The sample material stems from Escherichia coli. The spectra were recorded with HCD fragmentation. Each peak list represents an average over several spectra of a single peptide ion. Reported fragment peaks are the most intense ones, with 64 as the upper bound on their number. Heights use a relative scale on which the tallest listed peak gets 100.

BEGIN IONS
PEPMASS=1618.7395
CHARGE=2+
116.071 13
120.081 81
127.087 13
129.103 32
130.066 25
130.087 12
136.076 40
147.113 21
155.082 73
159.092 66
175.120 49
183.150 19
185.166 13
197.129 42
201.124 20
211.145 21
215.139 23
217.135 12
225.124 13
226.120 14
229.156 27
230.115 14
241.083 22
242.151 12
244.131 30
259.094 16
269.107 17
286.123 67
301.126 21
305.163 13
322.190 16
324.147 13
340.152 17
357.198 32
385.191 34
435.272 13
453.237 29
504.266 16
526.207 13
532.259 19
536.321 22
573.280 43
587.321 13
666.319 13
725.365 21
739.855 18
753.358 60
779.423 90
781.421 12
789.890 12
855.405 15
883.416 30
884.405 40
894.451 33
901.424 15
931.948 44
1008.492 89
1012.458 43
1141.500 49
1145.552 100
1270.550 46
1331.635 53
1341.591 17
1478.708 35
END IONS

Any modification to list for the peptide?
Yes. What should be reported: oxidation on M14.

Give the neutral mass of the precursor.
3235.464 Da; that is (m/z − 1.00728) times 2.

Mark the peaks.
120.081 → imm. F
127.087 → int PG-CO
136.076 → imm. Y
155.082 → int PG
159.092 → imm. W
175.120 → y(1)
197.129 → int TI-H2O
215.139 → int TI
225.124 → b(2)-NH3
226.120 → int APG
241.083 → int EE-H2O
242.151 → b(2)
259.094 → int EE
269.107 → int HM
301.126 → int YH
305.163 → y(2)-NH3
322.190 → y(2)
324.147 → int WH
340.152 → b(3)-NH3
435.272 → y(3)
453.237 → b(4)-NH3
526.207 → int HMQE
536.321 → y(4)
753.358 → b(6)-NH3
779.423 → y(6)
883.416 → b(7)-H2O
884.405 → b(7)-NH3
894.451 → y(7)
901.424 → b(7)
1008.492 → y(8)
1012.458 → b(8)-NH3
1141.500 → b(9)-NH3
1145.552 → y(9)
1270.550 → b(10)-NH3
1331.635 → y(10)
1341.591 → b(11)-NH3
1478.708 → y(11)

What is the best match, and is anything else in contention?
QLDLYHMQEEAPGM(ox)VFWHNDGWTIFR (confidence 0.85)

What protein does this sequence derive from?
Threonine--tRNA ligase (thrS, P0A8M3), residues 250 to 275.